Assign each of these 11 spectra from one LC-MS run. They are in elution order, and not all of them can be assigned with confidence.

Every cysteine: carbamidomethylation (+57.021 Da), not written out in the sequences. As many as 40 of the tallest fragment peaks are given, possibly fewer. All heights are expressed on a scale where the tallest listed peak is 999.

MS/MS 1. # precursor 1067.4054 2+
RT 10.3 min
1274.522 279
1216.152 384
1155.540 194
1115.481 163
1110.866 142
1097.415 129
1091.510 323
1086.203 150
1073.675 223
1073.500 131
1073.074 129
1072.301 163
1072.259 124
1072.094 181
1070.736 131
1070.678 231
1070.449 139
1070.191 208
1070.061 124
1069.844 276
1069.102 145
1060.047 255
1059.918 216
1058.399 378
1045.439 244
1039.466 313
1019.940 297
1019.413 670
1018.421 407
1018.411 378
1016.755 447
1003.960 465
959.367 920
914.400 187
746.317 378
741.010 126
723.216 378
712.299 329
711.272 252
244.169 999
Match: TDCSSGDASRPSSDNADS[Phospho]PK (80%) / TDCSSGDASRPSS[Phospho]DNADSPK (5%)
Matched peaks under the best match:
244.169	y2
711.272	y6
1097.415	y10
959.367	y18(2+)
1155.540	y11-H3PO4
1018.421	p-H3PO4(2+)
1058.399	p-H2O(2+)

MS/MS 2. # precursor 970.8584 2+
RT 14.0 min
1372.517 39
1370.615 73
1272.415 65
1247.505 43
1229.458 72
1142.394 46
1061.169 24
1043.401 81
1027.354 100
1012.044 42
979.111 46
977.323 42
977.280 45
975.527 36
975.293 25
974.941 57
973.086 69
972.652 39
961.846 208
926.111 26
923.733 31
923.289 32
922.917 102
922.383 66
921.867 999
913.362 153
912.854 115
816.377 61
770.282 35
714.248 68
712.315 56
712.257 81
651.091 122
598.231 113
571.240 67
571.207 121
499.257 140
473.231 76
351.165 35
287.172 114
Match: SKAT[Phospho]EDGEEDEVS[Phospho]AGEK (65%) / S[Phospho]KATEDGEEDEVS[Phospho]AGEK (25%)
Matched peaks under the best match:
571.207	y5
1043.401	y9
1229.458	y11
287.172	b3
712.257	b6
1027.354	b9
1142.394	b10
473.231	y5-H3PO4
816.377	y8-H3PO4
499.257	b5-H3PO4
921.867	p-H3PO4(2+)
961.846	p-H2O(2+)

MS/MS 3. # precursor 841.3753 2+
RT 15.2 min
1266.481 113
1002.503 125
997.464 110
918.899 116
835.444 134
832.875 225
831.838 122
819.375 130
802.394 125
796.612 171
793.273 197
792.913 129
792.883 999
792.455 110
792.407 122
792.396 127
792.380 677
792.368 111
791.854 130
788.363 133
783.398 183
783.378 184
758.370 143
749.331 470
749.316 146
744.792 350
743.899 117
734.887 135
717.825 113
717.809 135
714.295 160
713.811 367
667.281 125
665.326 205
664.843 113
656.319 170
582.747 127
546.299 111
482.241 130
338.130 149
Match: SPAPGAPTRS[Phospho]PS[Phospho]TPAK (70%) / SPAPGAPTRS[Phospho]PST[Phospho]PAK (15%)
Matched peaks under the best match:
713.811	y13(2+)
749.331	y14(2+)
835.444	b9
1266.481	b12
749.316	y7-H3PO4
792.380	p-H3PO4(2+)

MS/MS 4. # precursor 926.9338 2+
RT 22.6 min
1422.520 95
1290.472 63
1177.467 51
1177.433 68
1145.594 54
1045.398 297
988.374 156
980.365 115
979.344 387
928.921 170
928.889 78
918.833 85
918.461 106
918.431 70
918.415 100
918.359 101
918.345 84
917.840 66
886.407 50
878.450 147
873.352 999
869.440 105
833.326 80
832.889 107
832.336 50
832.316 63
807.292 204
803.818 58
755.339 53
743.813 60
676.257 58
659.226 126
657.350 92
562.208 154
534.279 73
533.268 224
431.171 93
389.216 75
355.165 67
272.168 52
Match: TSPS[Phospho]SPAPLPHQEATPR (40%) / TSPSS[Phospho]PAPLPHQEATPR (35%) / TS[Phospho]PSSPAPLPHQEATPR (5%)
Matched peaks under the best match:
272.168	y2
1145.594	y10
657.350	y12(2+)
832.889	y15(2+)
918.415	b9
918.431	y8-NH3
355.165	b4-H3PO4

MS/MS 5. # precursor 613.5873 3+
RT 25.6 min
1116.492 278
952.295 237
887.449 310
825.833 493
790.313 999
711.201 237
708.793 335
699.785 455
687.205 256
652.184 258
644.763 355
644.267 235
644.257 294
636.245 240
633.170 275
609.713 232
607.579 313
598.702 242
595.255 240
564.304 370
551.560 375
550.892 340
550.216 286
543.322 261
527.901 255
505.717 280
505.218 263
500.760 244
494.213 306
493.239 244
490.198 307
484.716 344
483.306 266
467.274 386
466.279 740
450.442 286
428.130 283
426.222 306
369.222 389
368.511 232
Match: STAYEDYYY[Phospho]HPPPR (50%) / STAYEDYY[Phospho]YHPPPR (40%) / STAYEDY[Phospho]YYHPPPR (10%)
Matched peaks under the best match:
369.222	y3
466.279	y4
505.218	y7(2+)
644.267	y9(2+)
708.793	y10(2+)
790.313	y11(2+)
825.833	y12(2+)
550.892	y12(3+)
699.785	y10-H2O(2+)
607.579	p-H2O(3+)
505.717	y7(2+) M+1
644.763	y9(2+) M+1

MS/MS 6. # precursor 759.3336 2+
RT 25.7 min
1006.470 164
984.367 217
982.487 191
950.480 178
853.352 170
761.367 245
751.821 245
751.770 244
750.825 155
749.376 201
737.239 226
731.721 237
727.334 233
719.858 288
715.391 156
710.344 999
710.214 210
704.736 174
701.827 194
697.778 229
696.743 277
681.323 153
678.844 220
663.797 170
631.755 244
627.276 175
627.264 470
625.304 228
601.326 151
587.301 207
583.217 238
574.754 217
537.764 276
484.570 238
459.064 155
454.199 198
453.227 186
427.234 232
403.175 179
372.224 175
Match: TYHAY[Phospho]PDFAPQK (35%) / T[Phospho]YHAYPDFAPQK (15%)
Matched peaks under the best match:
372.224	y3
627.276	y10(2+)
710.344	p-H3PO4(2+)
750.825	p-NH3(2+)

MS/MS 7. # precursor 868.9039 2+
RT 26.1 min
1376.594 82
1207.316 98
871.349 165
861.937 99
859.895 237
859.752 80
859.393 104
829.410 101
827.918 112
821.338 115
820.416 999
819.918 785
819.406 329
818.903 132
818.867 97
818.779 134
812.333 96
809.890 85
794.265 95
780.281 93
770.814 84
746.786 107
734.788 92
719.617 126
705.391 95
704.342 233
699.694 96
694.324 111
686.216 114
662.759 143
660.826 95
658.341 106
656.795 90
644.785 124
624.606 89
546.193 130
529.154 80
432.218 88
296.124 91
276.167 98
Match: RKS[Phospho]ELPQDVY[Phospho]TIK (55%)
Matched peaks:
694.324	b5
819.918	p-H3PO4(2+)
859.895	p-H2O(2+)
820.416	p-H3PO4(2+) M+1

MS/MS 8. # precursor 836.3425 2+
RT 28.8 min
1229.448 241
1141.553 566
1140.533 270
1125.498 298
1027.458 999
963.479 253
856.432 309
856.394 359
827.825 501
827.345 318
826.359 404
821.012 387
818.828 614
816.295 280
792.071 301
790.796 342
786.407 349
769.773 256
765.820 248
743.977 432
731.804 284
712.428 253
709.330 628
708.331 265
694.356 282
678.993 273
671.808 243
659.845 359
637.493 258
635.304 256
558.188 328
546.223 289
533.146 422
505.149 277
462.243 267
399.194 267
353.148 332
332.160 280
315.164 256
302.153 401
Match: YSS[Phospho]NLGNFNYEQR (45%) / YS[Phospho]SNLGNFNYEQR (40%)
Matched peaks under the best match:
709.330	y5
856.394	y6
1027.458	y8
1140.533	y9
816.295	b7
827.345	p-H2O(2+)
827.825	p-NH3(2+)

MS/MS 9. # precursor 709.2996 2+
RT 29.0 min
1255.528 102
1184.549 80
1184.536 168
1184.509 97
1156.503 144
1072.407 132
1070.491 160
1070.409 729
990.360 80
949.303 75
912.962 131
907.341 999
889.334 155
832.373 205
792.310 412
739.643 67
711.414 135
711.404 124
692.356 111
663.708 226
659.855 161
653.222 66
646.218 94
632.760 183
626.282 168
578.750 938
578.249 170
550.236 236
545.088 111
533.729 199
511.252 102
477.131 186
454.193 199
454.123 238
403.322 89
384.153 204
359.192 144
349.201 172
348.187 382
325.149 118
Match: YALYDATY[Phospho]ETK (90%)
PTMs: phosphorylation on Y8 | Mass error: -0.3 ppm
Matched peaks:
792.310	y6
907.341	y7
1070.409	y8
348.187	b3
511.252	b4
626.282	b5
359.192	y3-H2O
889.334	y7-H2O

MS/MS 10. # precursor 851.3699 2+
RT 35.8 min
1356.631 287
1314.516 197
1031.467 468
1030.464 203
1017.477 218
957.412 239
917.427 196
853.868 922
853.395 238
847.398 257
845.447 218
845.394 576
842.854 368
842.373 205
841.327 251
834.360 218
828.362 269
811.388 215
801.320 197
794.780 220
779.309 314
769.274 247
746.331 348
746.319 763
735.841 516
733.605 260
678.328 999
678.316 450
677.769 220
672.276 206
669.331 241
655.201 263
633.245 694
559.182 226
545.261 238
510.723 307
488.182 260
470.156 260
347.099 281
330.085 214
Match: CADPDLNAVLY[Phospho]TNR (95%)
PTMs: phosphorylation on Y11 | Mass error: +1.4 ppm | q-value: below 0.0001
Matched peaks:
633.245	y4
746.319	y5
845.394	y6
1030.464	y8
678.316	y11(2+)
735.841	y12(2+)
347.099	b3
559.182	b5
672.276	b6
828.362	y6-NH3
769.274	b7-NH3
842.373	p-H2O(2+)
842.854	p-NH3(2+)

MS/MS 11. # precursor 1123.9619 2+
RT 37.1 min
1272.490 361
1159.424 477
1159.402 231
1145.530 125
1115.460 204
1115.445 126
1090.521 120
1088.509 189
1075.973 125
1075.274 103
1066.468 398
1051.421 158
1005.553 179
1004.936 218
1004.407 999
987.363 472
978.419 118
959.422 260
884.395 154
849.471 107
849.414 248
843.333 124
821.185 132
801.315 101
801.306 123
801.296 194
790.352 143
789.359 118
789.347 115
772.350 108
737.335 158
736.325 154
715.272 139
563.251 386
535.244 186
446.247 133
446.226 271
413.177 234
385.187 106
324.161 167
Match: [Gln->pyro-Glu]-QQPPEPEWIGDGESTS[Phospho]PSDK (75%) / [Gln->pyro-Glu]-QQPPEPEWIGDGES[Phospho]TSPSDK (10%)
Matched peaks under the best match:
446.226	y4
801.306	y7
987.363	y9
1159.424	y11
1272.490	y12
1004.407	y18(2+)
563.251	b5
789.347	b7
1088.509	b9
1145.530	b10
1115.445	p-NH3(2+)

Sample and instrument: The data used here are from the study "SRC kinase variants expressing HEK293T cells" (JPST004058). Taxon: Homo sapiens. Experimental condition: strain: HEK293T; material: cell lysate; extract: TiO2 phosphopeptide enrichment. Protease used: trypsin.